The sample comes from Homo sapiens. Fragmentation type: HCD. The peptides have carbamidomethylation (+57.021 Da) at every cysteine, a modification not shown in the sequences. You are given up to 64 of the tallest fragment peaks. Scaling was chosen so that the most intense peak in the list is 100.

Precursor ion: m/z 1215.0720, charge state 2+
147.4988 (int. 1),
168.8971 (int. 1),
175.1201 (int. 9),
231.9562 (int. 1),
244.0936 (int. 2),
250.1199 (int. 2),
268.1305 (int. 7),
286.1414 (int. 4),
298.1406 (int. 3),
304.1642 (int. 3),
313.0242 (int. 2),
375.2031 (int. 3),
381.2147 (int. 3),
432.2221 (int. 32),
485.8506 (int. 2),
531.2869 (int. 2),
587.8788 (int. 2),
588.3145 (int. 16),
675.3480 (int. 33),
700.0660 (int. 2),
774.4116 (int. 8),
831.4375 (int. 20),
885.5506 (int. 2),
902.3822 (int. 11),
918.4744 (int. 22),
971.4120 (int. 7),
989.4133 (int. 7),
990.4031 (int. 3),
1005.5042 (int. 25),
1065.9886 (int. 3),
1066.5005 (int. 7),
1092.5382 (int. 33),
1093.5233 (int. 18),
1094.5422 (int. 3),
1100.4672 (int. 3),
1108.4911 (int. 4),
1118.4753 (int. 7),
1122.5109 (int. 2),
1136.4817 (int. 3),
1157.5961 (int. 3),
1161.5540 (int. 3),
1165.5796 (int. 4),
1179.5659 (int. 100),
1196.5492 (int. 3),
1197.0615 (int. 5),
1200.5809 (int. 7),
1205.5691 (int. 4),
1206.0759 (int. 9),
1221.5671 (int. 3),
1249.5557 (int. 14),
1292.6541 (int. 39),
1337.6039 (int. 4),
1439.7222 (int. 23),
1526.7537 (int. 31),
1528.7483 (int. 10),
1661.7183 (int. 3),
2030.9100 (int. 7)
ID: CLAPSTLCSFISSSSGVSGVGAER - 0.90
PTMs: only the fixed ones | Formula: C100H165N29O37S2 | Intensity explained: 72% | Protein match: Calcium/calmodulin-dependent protein kinase type 1D (CAMK1D, Q8IU85) | Taxon: Homo sapiens | Stretches of unproven order: C1-C8
Peak annotations: 175.12 y1 | 304.16 y2 | 375.20 y3 | 432.22 y4 | 531.29 y5 | 588.31 y6 | 675.35 y7 | 774.41 y8 | 831.44 y9 | 918.47 y10 | 1005.50 y11 | 1092.54 y12 | 1179.57 y13 | 1292.65 y14 | 1439.72 y15 | 1526.75 y16 | 1161.55 y13-H2O | 1206.08 parent-H2O²⁺ | 268.13 PST-H2O internal | 286.14 PST internal